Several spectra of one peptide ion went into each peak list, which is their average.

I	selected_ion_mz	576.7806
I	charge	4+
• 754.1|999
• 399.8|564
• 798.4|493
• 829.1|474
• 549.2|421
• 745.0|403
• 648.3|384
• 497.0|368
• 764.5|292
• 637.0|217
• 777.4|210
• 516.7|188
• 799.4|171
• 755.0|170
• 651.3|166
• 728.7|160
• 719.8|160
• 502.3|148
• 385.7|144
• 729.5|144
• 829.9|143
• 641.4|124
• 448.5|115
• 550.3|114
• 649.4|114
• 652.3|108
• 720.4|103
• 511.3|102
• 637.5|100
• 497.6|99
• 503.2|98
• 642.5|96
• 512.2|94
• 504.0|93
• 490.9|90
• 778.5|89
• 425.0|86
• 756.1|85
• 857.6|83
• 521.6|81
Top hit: FRPSYFPFTEPSAEVDVMGK
Chance of being right: 99%
Formula: C107H154N24O31S
Monoisotopic mass: 2303.0933 Da
Share of listed intensity explained: 61%
Source protein: Phenylalanine--tRNA ligase alpha subunit (pheS, P08312)
Species: Escherichia coli
Ion assignments: y14 2+ (754.1), b6 2+ (399.8), b6 (798.4), b14 2+ (829.1), y5 (549.2), y6 (648.3), b13 2+ (764.5), b10 2+ (637.0), y7 (777.4), y10 2+ (516.7), b6 isotope (799.4), b5 (651.3), b12-H2O 2+ or y19 3+ (719.8), y5 isotope (550.3), y6 isotope (649.4), y7 isotope (778.5)

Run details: Species: Escherichia coli. Fragmentation used: CID. Fragment tolerance: 0.5 m/z.